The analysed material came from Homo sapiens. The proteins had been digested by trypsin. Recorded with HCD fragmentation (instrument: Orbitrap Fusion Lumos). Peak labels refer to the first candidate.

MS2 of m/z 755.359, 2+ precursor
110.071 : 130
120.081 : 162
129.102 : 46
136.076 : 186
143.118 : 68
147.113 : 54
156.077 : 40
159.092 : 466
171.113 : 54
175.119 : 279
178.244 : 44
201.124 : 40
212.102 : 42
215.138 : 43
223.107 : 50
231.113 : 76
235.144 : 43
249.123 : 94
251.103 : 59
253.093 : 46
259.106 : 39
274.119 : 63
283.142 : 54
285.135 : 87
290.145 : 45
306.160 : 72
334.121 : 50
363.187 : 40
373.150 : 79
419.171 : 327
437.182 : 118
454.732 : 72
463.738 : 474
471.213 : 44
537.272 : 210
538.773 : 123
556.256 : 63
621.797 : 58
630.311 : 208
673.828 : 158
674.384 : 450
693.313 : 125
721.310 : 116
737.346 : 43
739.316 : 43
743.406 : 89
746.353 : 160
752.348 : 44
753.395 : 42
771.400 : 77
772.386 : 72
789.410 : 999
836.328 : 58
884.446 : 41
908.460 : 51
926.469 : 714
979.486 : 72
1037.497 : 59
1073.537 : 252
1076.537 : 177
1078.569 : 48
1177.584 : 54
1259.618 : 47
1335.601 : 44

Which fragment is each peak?
y1 = 175.119, y2 = 290.145, y6 = 674.384, y7 = 789.410, y8 = 926.469, y8++ = 463.738, y9 = 1073.537, y9++ = 537.272, y10 = 1259.618, y10++ = 630.311, y11++ = 673.828, b2 = 251.103, b3 = 437.182, b5 = 721.310, b11 = 1335.601, y7-H2O = 771.400, y7-NH3 = 772.386, y8-H2O = 908.460, y8-H2O++ = 454.732, y10-NH3++ = 621.797, b3-H2O = 419.171, a2 = 223.107, a5 = 693.313, prec-H2O++ = 746.353, internal-TL = 215.138, internal-HN[Deamidated] = 253.093, internal-SW = 274.119, internal-FH = 285.135, internal-WFH = 471.213, H immonium = 110.071, F immonium = 120.081, Y immonium = 136.076, W immonium = 159.092

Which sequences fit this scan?
#1 YSWFHN[Deamidated]GTLLDR 99%

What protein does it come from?
Cartilage intermediate layer protein 2 (CILP2, Q8IUL8), residues 324 to 335.

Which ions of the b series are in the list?
b2, b3, b5 and b11.

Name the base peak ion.
The peak at m/z 789.410 is y7: the last 7 residues (NGTLLDR), charge 1+.